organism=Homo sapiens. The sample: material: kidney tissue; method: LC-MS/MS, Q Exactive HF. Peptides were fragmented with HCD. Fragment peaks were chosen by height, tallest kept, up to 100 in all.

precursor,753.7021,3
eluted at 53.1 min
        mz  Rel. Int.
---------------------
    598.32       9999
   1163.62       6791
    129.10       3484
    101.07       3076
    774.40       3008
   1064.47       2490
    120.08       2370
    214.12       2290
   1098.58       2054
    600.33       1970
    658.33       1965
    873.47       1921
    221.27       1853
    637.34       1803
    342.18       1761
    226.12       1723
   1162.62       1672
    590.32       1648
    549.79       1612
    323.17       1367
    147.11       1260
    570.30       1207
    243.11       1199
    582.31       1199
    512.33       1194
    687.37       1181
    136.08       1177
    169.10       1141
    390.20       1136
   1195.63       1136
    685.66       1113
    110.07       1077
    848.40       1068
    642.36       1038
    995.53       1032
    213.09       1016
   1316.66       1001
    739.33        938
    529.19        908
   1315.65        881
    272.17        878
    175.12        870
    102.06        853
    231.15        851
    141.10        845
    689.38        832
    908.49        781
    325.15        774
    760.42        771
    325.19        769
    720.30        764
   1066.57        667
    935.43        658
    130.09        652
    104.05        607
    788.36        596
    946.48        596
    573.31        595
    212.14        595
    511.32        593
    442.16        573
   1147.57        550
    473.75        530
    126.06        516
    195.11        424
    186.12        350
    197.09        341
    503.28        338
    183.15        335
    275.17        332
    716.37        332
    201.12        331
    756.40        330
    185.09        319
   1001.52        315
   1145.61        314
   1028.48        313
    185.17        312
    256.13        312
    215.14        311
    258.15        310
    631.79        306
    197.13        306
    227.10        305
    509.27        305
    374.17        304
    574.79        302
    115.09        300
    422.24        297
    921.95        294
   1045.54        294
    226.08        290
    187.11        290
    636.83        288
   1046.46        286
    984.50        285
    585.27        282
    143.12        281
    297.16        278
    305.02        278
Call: SEKPQSMFEPPQVSSPVQEK 99%
Modifications: none | Calculated mass: 2258.0889 Da | Mass error: -2.0 ppm | Explained intensity: 42% | Backbone bonds with an ion: 11 of 19 | From protein: PALM2-AKAP2 fusion protein (PALM2AKAP2, Q9Y2D5) | Taxon: Homo sapiens | Neutral mass: 2258.084 Da
Peak identities: 101.07 (immonium Q); 102.06 (immonium E); 104.05 (immonium M); 120.08 (immonium F); 129.10 (y1-H2O); 130.09 (y1-NH3); 147.11 (y1); 258.15 (y2-H2O); 323.17 (PPQ internal); 325.19 (PQV internal); 374.17 (FEP internal); 422.24 (PPQV internal); 503.28 (y4); 509.27 (PPQVS internal); 549.79 (y10^2); 598.32 (y11^2); 600.33 (y5); 687.37 (y6); 720.30 (PQSMFE internal); 774.40 (y7); 788.36 (b7); 873.47 (y8); 935.43 (b8); 984.50 (y9-NH3); 1001.52 (y9); 1046.46 (b9-H2O); 1064.47 (b9); 1098.58 (y10); 1195.63 (y11)